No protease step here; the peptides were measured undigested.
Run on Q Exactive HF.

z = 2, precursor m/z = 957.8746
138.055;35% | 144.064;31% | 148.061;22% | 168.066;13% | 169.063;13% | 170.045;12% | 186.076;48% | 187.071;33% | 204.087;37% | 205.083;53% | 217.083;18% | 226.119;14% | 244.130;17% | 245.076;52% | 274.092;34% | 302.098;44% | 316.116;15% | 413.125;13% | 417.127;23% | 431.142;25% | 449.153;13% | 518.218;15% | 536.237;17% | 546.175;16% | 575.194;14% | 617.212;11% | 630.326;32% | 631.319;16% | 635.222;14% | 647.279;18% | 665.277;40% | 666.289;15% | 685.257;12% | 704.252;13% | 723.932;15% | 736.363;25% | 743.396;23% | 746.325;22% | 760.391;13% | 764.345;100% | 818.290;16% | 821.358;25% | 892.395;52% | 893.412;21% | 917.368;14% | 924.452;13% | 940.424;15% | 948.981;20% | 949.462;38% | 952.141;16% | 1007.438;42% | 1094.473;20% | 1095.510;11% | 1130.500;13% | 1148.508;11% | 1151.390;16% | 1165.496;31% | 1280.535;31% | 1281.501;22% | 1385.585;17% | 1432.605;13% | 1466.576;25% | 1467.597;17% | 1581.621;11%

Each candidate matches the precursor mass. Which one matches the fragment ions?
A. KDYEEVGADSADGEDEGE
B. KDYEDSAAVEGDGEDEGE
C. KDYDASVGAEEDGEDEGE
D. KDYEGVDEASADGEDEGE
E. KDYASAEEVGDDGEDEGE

Option A. Matched b and y ions stand at 17 for A, 10 for B, 9 for C, 12 for D and 9 for E.

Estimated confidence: 0.99
Peak identities:
y1: 148.06
y2-H2O: 187.07
y2: 205.08
int ED-CO: 217.08
b2-H2O: 226.12
b2: 244.13
int ED: 245.08
int DGE: 302.10
y3-H2O: 316.12
int DGED: 417.13
y4-H2O: 431.14
y4: 449.15
b4-H2O: 518.22
b4: 536.24
y6-H2O: 617.21
y6: 635.22
b5-H2O: 647.28
b5: 665.28
b6-H2O: 746.33
b6: 764.35
b7: 821.36
b8: 892.40
b9: 1007.44
b10: 1094.47
y12: 1151.39
b11: 1165.50
b12: 1280.54
b14: 1466.58
b15: 1581.62